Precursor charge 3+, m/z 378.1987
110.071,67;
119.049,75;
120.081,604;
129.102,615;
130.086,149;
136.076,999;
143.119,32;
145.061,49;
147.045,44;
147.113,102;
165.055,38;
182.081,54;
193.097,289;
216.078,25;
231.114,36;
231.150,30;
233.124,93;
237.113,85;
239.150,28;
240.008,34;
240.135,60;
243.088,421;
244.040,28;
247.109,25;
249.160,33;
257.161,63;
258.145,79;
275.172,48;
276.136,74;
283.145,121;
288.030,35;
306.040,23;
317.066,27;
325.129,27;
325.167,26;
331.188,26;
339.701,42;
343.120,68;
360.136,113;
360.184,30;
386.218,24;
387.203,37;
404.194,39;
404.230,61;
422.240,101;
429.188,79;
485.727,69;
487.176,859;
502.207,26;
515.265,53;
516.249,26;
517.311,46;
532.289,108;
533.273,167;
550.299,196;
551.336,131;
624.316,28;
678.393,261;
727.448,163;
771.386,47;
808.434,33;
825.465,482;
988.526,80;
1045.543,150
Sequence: SGYFKQFQK
Estimated probability: 99%
Other possibilities: -
Mods: none
Theoretical neutral mass: 1131.5713 Da
Precursor mass error: +2.6 ppm
Bonds covered: 8 of 8
Source protein: Protein PRRC2C (PRRC2C, Q9Y520)
Residues: 661-669
Organism: Homo sapiens
Precursor neutral mass: 1131.574 Da
Residues the ladder does not order: none
Peak annotations: 147.113 [y1]; 275.172 [y2]; 422.240 [y3]; 550.299 [y4]; 678.393 [y5]; 339.701 [y5++]; 825.465 [y6]; 988.526 [y7]; 1045.543 [y8]; 145.061 [b2]; 129.102 [y1-H2O]; 130.086 [y1-NH3]; 257.161 [y2-H2O]; 258.145 [y2-NH3]; 404.230 [y3-H2O]; 532.289 [y4-H2O]; 533.273 [y4-NH3]; 331.188 [y5-NH3++]; 808.434 [y6-NH3]; 283.145 [b5-H2O++]; 276.136 [int. QF]; 404.194 [int. QFQ]; 120.081 [imm. F]; 136.076 [imm. Y]

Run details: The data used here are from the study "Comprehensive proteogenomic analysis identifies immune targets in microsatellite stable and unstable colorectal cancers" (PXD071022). The sample was sourced from Homo sapiens. Sample details: material: primary tumor tissue (colon); clinical group: colorectal adenocarcinoma; extract: HLA class I peptides (W6/32 immunoprecipitation). Protease treatment was omitted before the peptides were measured. What were the spectra measured on? Orbitrap Ascend.